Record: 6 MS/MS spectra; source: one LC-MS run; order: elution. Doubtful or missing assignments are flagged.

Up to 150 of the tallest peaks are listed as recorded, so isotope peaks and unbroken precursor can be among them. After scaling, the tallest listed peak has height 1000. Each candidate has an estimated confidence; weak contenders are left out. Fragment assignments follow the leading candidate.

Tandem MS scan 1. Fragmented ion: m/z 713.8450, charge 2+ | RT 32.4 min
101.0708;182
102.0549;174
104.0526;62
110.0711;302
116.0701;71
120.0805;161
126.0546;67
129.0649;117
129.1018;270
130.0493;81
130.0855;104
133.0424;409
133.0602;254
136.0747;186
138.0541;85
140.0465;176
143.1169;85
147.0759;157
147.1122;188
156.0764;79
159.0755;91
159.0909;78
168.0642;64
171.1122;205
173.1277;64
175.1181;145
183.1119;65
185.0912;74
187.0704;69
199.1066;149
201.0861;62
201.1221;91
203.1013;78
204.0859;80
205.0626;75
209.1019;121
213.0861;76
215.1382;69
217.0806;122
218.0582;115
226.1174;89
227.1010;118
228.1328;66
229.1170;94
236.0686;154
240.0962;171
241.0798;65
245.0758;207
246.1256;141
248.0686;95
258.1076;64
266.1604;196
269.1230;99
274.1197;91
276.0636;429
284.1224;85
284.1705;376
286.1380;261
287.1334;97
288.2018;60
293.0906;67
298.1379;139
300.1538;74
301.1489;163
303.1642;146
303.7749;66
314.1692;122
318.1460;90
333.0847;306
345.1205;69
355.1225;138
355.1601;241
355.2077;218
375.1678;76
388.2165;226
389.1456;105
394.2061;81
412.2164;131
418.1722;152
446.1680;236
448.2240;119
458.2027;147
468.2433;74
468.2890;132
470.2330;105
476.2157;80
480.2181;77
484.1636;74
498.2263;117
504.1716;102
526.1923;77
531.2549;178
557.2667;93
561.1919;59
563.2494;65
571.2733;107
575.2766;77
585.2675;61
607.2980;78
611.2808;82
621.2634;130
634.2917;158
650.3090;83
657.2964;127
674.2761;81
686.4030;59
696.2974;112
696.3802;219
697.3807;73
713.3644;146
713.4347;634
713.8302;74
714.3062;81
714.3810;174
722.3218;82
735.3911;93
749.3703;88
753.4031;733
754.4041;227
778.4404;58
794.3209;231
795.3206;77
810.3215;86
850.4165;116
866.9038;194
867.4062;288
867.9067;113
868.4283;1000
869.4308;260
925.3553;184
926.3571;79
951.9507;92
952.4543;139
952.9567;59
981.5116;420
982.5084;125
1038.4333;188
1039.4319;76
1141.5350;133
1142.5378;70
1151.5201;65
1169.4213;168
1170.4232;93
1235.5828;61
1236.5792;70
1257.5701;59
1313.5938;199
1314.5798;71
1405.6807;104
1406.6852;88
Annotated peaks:
- 104.0526: immonium M
- 110.0711: immonium H
- 129.1018: y1-H2O
- 130.0855: y1-NH3
- 133.0424: immonium C(cam)
- 143.1169: a2
- 147.1122: y1
- 171.1122: b2
- 266.1604: y2-H2O
- 284.1705: y2
- 286.1380: b3
- 333.0847: int. GDC[Carbamidomethyl]
- 355.2077: y3
- 389.1456: int. DC[Carbamidomethyl]I
- 418.1722: a4
- 446.1680: b4
- 468.2890: y4
- 504.1716: int. DC[Carbamidomethyl]ID
- 571.2733: y10^2
- 657.2964: y12^2
- 674.2761: b6
- 696.3802: y6
- 697.3807: y6 13C
- 753.4031: y7
- 754.4041: y7 13C
- 850.4165: y8-H2O
- 868.4283: y8
- 869.4308: y8 13C
- 981.5116: y9
- 982.5084: y9 13C
- 1141.5350: y10
- 1142.5378: y10 13C
- 1313.5938: y12
Best hit: IGDC[Carbamidomethyl]IDGPMLAHK - 0.99
Modifications: carbamidomethylation on C4

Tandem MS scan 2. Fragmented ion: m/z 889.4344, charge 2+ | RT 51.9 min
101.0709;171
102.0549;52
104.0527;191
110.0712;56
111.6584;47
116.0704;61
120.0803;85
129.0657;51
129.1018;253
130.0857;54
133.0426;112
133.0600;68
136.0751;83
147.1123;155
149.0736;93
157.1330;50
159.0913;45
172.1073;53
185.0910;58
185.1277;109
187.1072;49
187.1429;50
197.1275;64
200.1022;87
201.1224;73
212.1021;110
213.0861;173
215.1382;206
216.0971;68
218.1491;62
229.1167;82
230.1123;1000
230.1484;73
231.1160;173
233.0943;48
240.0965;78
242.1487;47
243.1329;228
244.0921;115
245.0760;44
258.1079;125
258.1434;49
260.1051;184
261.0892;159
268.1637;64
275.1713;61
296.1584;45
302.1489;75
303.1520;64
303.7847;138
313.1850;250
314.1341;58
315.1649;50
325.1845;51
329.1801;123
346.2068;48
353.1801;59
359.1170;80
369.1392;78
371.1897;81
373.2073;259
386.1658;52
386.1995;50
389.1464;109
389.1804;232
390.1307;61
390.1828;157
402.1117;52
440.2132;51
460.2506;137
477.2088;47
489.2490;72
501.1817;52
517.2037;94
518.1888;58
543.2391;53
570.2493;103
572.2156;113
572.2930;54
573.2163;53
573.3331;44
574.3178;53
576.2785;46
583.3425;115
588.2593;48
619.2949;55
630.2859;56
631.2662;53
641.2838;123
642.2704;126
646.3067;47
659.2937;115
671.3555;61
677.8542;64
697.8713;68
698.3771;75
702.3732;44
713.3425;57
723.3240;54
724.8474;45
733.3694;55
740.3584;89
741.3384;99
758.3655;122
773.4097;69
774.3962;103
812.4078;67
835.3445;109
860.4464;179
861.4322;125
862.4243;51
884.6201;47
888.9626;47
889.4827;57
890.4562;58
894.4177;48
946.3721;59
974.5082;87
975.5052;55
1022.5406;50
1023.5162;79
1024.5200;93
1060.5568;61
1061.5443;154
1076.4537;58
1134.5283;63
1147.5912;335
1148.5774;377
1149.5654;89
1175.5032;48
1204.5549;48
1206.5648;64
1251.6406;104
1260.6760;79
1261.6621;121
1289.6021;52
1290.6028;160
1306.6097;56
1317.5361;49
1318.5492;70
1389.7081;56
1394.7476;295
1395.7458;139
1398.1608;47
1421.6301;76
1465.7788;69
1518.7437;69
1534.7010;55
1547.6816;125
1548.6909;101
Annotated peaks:
- 101.0709: immonium Q
- 102.0549: immonium E
- 104.0527: immonium M
- 129.1018: y1-H2O
- 130.0857: y1-NH3
- 147.1123: y1
- 201.1224: y2-NH3
- 218.1491: y2
- 260.1051: b2
- 329.1801: y3-NH3
- 346.2068: y3
- 389.1464: b3
- 517.2037: b4
- 574.3178: y5
- 630.2859: b5
- 774.3962: y7
- 861.4322: y8
- 974.5082: y9
- 975.5052: y9 13C
- 1061.5443: y10
- 1148.5774: y11
- 1204.5549: b11
- 1261.6621: y12
- 1389.7081: y13
- 1518.7437: y14
Best hit: MQEQLSSLSAELN[Deamidated]QAK - 0.35 / MQEQLSSLSAELNQ[Deamidated]AK - 0.10 / something unlisted - 0.55
The doubt is over which residue is modified.

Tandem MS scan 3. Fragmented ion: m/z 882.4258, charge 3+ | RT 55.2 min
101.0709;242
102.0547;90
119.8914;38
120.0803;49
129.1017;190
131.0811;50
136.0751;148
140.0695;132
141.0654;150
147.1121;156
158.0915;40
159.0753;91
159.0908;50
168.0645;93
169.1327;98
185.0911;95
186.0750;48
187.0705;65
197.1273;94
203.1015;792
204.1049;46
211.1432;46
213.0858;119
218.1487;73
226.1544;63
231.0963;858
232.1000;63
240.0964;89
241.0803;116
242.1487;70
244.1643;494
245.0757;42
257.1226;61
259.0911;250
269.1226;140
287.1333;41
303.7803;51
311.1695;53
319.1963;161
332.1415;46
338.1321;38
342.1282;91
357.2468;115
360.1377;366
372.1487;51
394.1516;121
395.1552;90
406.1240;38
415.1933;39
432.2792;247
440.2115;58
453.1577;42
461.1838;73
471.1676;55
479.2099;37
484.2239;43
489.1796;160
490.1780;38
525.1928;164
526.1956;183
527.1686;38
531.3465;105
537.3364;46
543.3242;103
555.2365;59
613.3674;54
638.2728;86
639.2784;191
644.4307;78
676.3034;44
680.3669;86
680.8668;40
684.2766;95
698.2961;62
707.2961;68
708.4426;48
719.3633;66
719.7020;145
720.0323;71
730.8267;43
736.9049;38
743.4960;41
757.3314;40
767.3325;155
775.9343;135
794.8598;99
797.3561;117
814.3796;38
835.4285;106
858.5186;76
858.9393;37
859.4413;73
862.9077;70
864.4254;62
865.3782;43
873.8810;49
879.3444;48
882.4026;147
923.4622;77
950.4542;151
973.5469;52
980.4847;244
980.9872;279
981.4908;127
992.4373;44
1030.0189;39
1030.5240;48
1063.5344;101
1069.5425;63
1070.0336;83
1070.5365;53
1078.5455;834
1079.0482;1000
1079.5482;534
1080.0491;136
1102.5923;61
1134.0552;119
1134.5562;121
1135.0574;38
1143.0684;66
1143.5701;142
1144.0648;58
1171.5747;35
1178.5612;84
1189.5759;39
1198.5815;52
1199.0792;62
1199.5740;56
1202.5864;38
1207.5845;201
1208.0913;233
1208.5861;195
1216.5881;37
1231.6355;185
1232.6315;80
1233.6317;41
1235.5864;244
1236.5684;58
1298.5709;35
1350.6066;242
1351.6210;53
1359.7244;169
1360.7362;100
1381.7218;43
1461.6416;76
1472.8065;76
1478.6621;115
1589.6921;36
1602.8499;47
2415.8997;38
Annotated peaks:
- 102.0547: immonium E
- 129.1017: y1-H2O
- 147.1121: y1
- 169.1327: int. PV-CO
- 197.1273: int. PV
- 203.1015: a2
- 204.1049: a2 13C
- 213.0858: b2-H2O
- 218.1487: y2
- 231.0963: b2
- 232.1000: b2 13C
- 241.0803: int. EE-H2O
- 245.0757: int. ED
- 259.0911: int. EE
- 311.1695: int. PVN
- 319.1963: y3
- 332.1415: a3
- 342.1282: b3-H2O
- 360.1377: b3
- 432.2792: y4
- 440.2115: int. EPVN
- 461.1838: a4
- 471.1676: b4-H2O
- 489.1796: b4
- 531.3465: y5
- 555.2365: int. PVNED
- 644.4307: y6
- 680.3669: y12^2
- 680.8668: y12^2 13C
- 684.2766: int. PVNEDE
- 736.9049: y13^2
- 743.4960: y7
- 858.5186: y8
- 858.9393: y15^2
- 859.4413: y15^2 13C
- 923.4622: y16^2
- 973.5469: y9
- 980.4847: y17^2
- 980.9872: y17^2 13C
- 981.4908: y17^2 13C2
- 1030.0189: y18^2
- 1030.5240: y18^2 13C
- 1069.5425: y19-H2O^2
- 1078.5455: y19^2
- 1079.0482: y19^2 13C
- 1079.5482: y19^2 13C2
- 1080.0491: y19^2 13C3
- 1102.5923: y10
- 1134.0552: y20-H2O^2
- 1134.5562: y20-H2O^2 13C
- 1135.0574: y20-H2O^2 13C2
- 1143.0684: y20^2
- 1143.5701: y20^2 13C
- 1144.0648: y20^2 13C2
- 1198.5815: y21-H2O^2
- 1199.0792: y21-H2O^2 13C
- 1199.5740: y21-H2O^2 13C2
- 1207.5845: y21^2
- 1208.0913: y21^2 13C
- 1208.5861: y21^2 13C2
- 1231.6355: y11
- 1232.6315: y11 13C
- 1233.6317: y11 13C2
- 1359.7244: y12
- 1360.7362: y12 13C
- 1472.8065: y13
Best hit: TEEEPVNEDEIKEEDDVLVLTAK via the M+1 peak - 0.99
Modifications: none

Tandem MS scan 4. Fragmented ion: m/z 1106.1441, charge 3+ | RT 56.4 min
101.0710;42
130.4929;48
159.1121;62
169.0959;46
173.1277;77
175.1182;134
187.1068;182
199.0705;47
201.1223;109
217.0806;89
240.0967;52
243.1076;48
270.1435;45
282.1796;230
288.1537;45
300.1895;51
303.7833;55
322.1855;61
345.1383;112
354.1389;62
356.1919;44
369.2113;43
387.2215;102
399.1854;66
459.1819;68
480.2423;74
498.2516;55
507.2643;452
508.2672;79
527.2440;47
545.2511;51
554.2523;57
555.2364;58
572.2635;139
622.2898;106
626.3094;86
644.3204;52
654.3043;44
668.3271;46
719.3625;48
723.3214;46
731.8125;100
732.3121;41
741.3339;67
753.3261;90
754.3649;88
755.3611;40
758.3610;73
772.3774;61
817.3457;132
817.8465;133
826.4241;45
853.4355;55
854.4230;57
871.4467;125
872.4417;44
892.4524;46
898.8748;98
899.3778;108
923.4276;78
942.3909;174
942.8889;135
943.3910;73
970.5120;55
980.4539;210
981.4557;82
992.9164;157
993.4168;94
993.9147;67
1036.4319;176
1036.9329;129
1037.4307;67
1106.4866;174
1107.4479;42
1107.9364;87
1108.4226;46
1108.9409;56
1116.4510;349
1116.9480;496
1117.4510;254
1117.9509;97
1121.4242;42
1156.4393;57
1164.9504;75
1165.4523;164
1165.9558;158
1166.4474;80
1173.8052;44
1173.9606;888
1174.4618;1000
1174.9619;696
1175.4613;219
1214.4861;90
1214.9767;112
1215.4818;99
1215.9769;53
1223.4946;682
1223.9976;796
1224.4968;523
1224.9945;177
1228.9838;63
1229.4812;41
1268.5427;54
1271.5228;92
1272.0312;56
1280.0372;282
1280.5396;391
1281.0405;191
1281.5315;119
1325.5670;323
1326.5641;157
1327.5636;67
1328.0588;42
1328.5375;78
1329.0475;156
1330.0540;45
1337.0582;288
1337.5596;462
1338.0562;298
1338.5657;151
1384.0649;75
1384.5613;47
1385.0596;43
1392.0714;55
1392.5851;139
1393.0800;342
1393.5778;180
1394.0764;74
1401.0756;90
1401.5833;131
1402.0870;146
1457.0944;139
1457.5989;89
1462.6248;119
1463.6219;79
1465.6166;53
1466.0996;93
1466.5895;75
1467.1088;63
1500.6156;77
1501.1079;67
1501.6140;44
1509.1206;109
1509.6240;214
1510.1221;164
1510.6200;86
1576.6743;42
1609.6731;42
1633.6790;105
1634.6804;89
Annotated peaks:
- 101.0710: immonium Q
- 159.1121: a2
- 169.0959: b2-H2O
- 173.1277: int. SL-CO
- 175.1182: y1
- 187.1068: b2
- 199.0705: int. SE-H2O
- 201.1223: int. SL
- 217.0806: int. SE
- 243.1076: int. QN
- 270.1435: int. SLS-H2O
- 282.1796: b3-H2O
- 288.1537: int. SLS
- 300.1895: b3
- 322.1855: y2
- 345.1383: int. SEQ
- 356.1919: int. QNL
- 369.2113: b4-H2O
- 387.2215: b4
- 459.1819: int. SEQN
- 498.2516: b5-H2O
- 507.2643: y4
- 508.2672: y4 13C
- 622.2898: y5
- 626.3094: b6-H2O
- 644.3204: b6
- 731.8125: y13^2
- 732.3121: y13^2 13C
- 741.3339: b7-NH3
- 753.3261: y6
- 758.3610: b7
- 817.3457: y15^2
- 817.8465: y15^2 13C
- 853.4355: b8-H2O
- 854.4230: b8-NH3
- 871.4467: b8
- 898.8748: y16^2
- 899.3778: y16^2 13C
- 923.4276: y8
- 942.3909: y17^2
- 942.8889: y17^2 13C
- 943.3910: y17^2 13C2
- 970.5120: b9
- 980.4539: y9
- 981.4557: y9 13C
- 992.9164: y18^2
- 993.4168: y18^2 13C
- 993.9147: y18^2 13C2
- 1036.4319: y19^2
- 1036.9329: y19^2 13C
- 1037.4307: y19^2 13C2
- 1107.9364: y20-NH3^2
- 1116.4510: y20^2
- 1116.9480: y20^2 13C
- 1117.4510: y20^2 13C2
- 1117.9509: y20^2 13C3
- 1164.9504: y21-H2O^2
- 1165.4523: y21-NH3^2
- 1165.9558: y21-NH3^2 13C
- 1166.4474: y21-NH3^2 13C2
- 1173.9606: y21^2
- 1174.4618: y21^2 13C
- 1174.9619: y21^2 13C2
- 1175.4613: y21^2 13C3
- 1214.4861: y22-H2O^2
- 1223.4946: y22^2
- 1223.9976: y22^2 13C
- 1224.4968: y22^2 13C2
- 1224.9945: y22^2 13C3
- 1268.5427: y11
- 1271.5228: y23-NH3^2
- 1272.0312: y23-NH3^2 13C
- 1280.0372: y23^2
- 1280.5396: y23^2 13C
- 1281.0405: y23^2 13C2
- 1281.5315: y23^2 13C3
- 1325.5670: y12
- 1326.5641: y12 13C
- 1327.5636: y12 13C2
- 1328.5375: y24-NH3^2
- 1329.0475: y24-NH3^2 13C
- 1337.0582: y24^2
- 1337.5596: y24^2 13C
- 1338.0562: y24^2 13C2
- 1338.5657: y24^2 13C3
- 1392.0714: y25-H2O^2
- 1392.5851: y25-NH3^2
- 1393.0800: y25-NH3^2 13C
- 1393.5778: y25-NH3^2 13C2
- 1394.0764: y25-NH3^2 13C3
- 1401.0756: y25^2
- 1401.5833: y25^2 13C
- 1402.0870: y25^2 13C2
- 1457.0944: y26-NH3^2
- 1457.5989: y26-NH3^2 13C
- 1462.6248: y13
- 1463.6219: y13 13C
- 1465.6166: y26^2
- 1500.6156: y27-NH3^2
- 1501.1079: y27-NH3^2 13C
- 1501.6140: y27-NH3^2 13C2
- 1509.1206: y27^2
- 1509.6240: y27^2 13C
- 1510.1221: y27^2 13C2
- 1510.6200: y27^2 13C3
- 1576.6743: y14
- 1633.6790: y15
- 1634.6804: y15 13C
Best hit: VSLSEQNLVDC[Carbamidomethyl]STSYGNHGC[Carbamidomethyl]QGGLMDNAFR - 0.99
Modifications: carbamidomethylation on C11 and carbamidomethylation on C20

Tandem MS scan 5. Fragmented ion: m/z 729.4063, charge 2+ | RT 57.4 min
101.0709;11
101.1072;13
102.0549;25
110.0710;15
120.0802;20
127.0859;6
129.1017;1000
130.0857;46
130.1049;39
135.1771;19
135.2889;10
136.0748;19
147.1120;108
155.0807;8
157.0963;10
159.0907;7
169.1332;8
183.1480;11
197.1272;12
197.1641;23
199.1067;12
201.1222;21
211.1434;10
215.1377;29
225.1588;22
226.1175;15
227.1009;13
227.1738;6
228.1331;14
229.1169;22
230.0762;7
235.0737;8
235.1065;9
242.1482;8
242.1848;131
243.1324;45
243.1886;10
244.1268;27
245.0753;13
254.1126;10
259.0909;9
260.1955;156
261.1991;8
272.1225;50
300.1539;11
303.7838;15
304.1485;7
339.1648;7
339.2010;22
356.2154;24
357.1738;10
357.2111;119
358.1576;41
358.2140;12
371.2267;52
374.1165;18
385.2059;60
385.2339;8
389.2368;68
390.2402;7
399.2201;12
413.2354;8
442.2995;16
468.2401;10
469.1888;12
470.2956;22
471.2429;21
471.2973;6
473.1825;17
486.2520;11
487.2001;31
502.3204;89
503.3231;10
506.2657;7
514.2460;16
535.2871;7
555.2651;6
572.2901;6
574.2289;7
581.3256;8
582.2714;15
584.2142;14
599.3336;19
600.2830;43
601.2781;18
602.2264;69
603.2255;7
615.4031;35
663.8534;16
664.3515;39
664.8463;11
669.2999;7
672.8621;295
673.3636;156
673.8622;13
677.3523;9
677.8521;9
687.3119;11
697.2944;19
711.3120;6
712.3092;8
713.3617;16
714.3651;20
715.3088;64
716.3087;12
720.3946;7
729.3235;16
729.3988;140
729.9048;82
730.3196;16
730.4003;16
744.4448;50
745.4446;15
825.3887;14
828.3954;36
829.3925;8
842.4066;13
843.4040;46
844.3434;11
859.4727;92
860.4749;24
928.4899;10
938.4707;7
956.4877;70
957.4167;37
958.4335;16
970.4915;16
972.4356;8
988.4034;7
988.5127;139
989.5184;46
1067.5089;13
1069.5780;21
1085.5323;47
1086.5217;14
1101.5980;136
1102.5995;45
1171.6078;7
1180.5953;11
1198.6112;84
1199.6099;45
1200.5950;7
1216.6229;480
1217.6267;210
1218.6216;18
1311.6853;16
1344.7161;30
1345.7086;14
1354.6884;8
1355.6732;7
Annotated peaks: none made
Best hit: no peptide assigned

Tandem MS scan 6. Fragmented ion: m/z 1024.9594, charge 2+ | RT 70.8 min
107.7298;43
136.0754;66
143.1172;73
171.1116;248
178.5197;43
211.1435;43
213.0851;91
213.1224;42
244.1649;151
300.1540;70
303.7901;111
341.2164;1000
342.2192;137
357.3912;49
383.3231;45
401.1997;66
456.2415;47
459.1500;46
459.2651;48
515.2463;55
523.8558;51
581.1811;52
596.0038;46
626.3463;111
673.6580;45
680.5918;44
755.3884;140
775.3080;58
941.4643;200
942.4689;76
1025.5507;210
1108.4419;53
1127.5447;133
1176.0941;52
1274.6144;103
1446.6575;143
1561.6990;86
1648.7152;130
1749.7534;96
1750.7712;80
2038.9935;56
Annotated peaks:
- 143.1172: a2
- 171.1116: b2
- 213.0851: int. DP
- 244.1649: y2
- 300.1540: b3
- 341.2164: y3
- 342.2192: y3 13C
- 401.1997: b4
- 456.2415: y4
- 626.3463: y6
- 755.3884: y7
- 775.3080: b8
- 941.4643: y8
- 942.4689: y8 13C
- 1108.4419: b10
- 1127.5447: y9
- 1274.6144: y10
- 1446.6575: y12
- 1561.6990: y13
- 1648.7152: y14
- 1749.7534: y15
- 1750.7712: y15 13C
Best hit: VAETSDGDFWWEGLDPPK - 0.99
Modifications: none

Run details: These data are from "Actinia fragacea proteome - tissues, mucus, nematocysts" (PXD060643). The sample was taken from Actinia fragacea. Sample conditions: extract: SDT buffer protein extract, trypsin digest. Peptides were generated by digestion with trypsin. Measured on Q Exactive HF (HCD).